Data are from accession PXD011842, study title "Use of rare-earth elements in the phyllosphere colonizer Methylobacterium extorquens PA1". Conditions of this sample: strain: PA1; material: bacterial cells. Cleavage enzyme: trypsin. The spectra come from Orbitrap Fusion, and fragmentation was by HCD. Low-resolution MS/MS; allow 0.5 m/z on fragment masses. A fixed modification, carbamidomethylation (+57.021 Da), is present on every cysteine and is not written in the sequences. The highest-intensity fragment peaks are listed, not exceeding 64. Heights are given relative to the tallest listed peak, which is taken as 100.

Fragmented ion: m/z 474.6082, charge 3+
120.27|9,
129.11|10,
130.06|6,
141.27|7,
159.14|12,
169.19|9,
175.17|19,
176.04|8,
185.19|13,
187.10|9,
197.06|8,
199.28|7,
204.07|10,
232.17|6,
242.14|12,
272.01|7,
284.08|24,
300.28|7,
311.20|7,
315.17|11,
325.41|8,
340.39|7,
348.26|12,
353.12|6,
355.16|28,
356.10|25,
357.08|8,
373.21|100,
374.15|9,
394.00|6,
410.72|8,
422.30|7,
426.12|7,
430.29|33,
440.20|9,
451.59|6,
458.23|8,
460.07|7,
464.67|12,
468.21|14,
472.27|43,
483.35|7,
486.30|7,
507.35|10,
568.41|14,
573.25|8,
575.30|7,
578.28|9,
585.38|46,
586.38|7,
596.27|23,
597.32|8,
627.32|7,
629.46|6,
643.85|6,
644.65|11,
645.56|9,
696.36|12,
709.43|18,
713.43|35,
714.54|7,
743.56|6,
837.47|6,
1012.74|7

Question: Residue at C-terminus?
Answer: It is arginine (R).

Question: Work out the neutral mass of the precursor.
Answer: Take the m/z, subtract 1.00728, multiply what remains by 3, and you get 1420.803 Da.

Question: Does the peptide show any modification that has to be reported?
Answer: The answer is no.

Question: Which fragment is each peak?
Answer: 129.11 = b2; 175.17 = y1; 187.10 = y3++; 242.14 = b3; 311.20 = a4; 355.16 = b8++ or y3-H2O; 373.21 = y3; 374.15 = y3 13C; 472.27 = y4; 578.28 = b7-H2O; 585.38 = y5; 586.38 = y5 13C; 596.27 = b7; 597.32 = b7 13C; 696.36 = y6-NH3; 709.43 = b8; 713.43 = y6; 714.54 = y6 13C; 837.47 = b9

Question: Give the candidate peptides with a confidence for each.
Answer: AGLPADAIQLVPTR, secure, 99%